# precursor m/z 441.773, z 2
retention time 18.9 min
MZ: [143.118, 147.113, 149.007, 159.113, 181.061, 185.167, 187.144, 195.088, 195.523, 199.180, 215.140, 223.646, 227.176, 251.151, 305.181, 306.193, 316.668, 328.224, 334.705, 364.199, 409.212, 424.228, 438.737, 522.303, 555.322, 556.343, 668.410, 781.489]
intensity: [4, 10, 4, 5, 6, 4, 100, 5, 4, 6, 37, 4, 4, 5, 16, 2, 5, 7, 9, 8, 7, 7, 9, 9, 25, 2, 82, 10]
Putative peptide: TLILHGTK
Conf.: high
PTMs: none | Calculated mass: 881.5335 Da | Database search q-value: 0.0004 | Measured neutral mass: 881.531 Da
Assigned peaks:
147.113 y1
187.144 a2
195.088 internal HG
199.180 internal LI-28
215.140 b2
227.176 internal LI
251.151 internal LH
305.181 y3
328.224 b3
334.705 y6^2
424.228 y4-18
555.322 y5
668.410 y6
781.489 y7

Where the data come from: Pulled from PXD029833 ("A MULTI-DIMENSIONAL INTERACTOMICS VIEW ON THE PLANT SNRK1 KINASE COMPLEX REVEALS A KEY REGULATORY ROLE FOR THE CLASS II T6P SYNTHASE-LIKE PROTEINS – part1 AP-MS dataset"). The analysed material came from Arabidopsis thaliana. The digestion used trypsin.